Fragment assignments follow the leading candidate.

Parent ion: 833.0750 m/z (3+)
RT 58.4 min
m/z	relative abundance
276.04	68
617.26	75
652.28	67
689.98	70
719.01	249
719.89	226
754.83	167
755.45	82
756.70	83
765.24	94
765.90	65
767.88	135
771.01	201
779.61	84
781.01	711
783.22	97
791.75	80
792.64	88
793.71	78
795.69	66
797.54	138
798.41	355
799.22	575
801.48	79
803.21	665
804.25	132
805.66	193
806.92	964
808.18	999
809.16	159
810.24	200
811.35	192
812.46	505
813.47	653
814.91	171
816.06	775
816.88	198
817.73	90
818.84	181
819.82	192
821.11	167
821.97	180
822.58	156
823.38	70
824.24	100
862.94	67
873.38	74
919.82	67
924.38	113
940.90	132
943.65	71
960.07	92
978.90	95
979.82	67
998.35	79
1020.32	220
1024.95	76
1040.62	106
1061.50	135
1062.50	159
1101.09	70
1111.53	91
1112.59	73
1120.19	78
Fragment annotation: {"276.04": "y2", "617.26": "y5", "719.01": "b13++", "803.21": "b15++", "808.18": "b8 or y13-H2O++", "940.90": "b17++", "978.90": "y16++", "1061.50": "y9", "1111.53": "b20++"}
Interpretation: VSGQGLHEGH[Carbamidomethyl]TFEPAEFIIDTR
Assignment confidence: less likely
Could also be: [Carbamidomethyl]-VSGQGLHEGHTFEPAEFIIDTR [less likely]; VSGQGLH[Carbamidomethyl]EGHTFEPAEFIIDTR [less likely]
Precursor neutral mass: 2496.203 Da

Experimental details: Protease: trypsin. The data were collected using CID fragmentation. The fragment scans are low resolution (about ±0.5 m/z).